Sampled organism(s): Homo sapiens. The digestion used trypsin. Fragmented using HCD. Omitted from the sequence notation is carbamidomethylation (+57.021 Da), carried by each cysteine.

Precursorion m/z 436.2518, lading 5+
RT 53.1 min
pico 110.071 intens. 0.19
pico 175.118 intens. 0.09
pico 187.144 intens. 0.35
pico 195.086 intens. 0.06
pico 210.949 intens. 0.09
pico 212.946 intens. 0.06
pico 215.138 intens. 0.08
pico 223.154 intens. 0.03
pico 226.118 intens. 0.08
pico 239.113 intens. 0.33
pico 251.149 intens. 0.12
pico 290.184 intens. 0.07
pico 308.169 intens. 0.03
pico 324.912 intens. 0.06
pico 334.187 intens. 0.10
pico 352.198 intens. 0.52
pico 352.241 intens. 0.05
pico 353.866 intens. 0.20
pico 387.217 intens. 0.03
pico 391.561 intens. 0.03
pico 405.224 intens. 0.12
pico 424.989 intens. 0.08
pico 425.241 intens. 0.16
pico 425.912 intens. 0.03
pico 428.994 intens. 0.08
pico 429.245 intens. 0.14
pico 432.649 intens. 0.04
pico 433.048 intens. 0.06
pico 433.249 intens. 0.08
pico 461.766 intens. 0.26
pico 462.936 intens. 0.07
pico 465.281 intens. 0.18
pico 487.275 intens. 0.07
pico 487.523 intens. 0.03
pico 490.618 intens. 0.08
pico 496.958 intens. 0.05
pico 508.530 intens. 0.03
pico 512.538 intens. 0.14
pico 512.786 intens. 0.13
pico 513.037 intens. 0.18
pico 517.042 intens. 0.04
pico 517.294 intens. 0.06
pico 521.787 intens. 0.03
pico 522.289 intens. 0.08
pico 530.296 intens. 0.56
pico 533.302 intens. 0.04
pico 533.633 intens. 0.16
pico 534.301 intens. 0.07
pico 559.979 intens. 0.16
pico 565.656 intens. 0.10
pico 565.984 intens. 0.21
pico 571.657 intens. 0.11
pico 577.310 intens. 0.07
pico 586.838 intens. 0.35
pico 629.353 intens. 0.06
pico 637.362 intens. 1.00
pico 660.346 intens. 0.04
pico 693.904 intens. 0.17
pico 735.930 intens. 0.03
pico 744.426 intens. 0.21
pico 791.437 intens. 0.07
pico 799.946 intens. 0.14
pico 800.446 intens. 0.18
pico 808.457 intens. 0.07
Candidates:
1. LTHLPQTLTIHLMRFSIR 99%
Matched intensity: 68%
Backbone bonds with an ion: 12 of 17
From protein: Ubl carboxyl-terminal hydrolase 18 (USP18, Q9UMW8)
Location: 245-262
Observed mass: 2176.223 Da
Order not shown by the fragments: L1-T2, M13-I17
Peak annotations:
pico 110.071 intens. 0.19 <immonium H>
pico 175.118 intens. 0.09 <y_1>
pico 187.144 intens. 0.35 <a_2>
pico 195.086 intens. 0.06 <?>
pico 210.949 intens. 0.09 <?>
pico 212.946 intens. 0.06 <?>
pico 215.138 intens. 0.08 <b_2>
pico 223.154 intens. 0.03 <int(HL-CO)>
pico 226.118 intens. 0.08 <int(PQ)>
pico 239.113 intens. 0.33 <int(TH)>
pico 251.149 intens. 0.12 <int(HL)>
pico 290.184 intens. 0.07 <?>
pico 308.169 intens. 0.03 <?>
pico 324.912 intens. 0.06 <?>
pico 334.187 intens. 0.10 <b_3-H2O>
pico 352.198 intens. 0.52 <b_3>
pico 352.241 intens. 0.05 <?>
pico 353.866 intens. 0.20 <y_8³⁺>
pico 387.217 intens. 0.03 <b_7-H2O²⁺>
pico 391.561 intens. 0.03 <y_9³⁺>
pico 405.224 intens. 0.12 <y_6²⁺>
pico 424.989 intens. 0.08 <?>
pico 425.241 intens. 0.16 <y_10³⁺>
pico 425.912 intens. 0.03 <?>
pico 428.994 intens. 0.08 <?>
pico 429.245 intens. 0.14 <?>
pico 432.649 intens. 0.04 <parent-H2O⁵⁺>
pico 433.048 intens. 0.06 <?>
pico 433.249 intens. 0.08 <?>
pico 461.766 intens. 0.26 <y_7²⁺>
pico 462.936 intens. 0.07 <y_11³⁺>
pico 465.281 intens. 0.18 <b_4>
pico 487.275 intens. 0.07 <?>
pico 487.523 intens. 0.03 <?>
pico 490.618 intens. 0.08 <?>
pico 496.958 intens. 0.05 <?>
pico 508.530 intens. 0.03 <?>
pico 512.538 intens. 0.14 <?>
pico 512.786 intens. 0.13 <?>
pico 513.037 intens. 0.18 <?>
pico 517.042 intens. 0.04 <?>
pico 517.294 intens. 0.06 <?>
pico 521.787 intens. 0.03 <y_8-NH3²⁺>
pico 522.289 intens. 0.08 <?>
pico 530.296 intens. 0.56 <y_8²⁺>
pico 533.302 intens. 0.04 <?>
pico 533.633 intens. 0.16 <?>
pico 534.301 intens. 0.07 <?>
pico 559.979 intens. 0.16 <?>
pico 565.656 intens. 0.10 <?>
pico 565.984 intens. 0.21 <?>
pico 571.657 intens. 0.11 <y_14³⁺>
pico 577.310 intens. 0.07 <?>
pico 586.838 intens. 0.35 <y_9²⁺>
pico 629.353 intens. 0.06 <?>
pico 637.362 intens. 1.00 <y_10²⁺>
pico 660.346 intens. 0.04 <?>
pico 693.904 intens. 0.17 <y_11²⁺>
pico 735.930 intens. 0.03 <?>
pico 744.426 intens. 0.21 <y_12²⁺>
pico 791.437 intens. 0.07 <b_7>
pico 799.946 intens. 0.14 <y_13-NH3²⁺>
pico 800.446 intens. 0.18 <y_13-NH3²⁺ 13C>
pico 808.457 intens. 0.07 <y_13²⁺>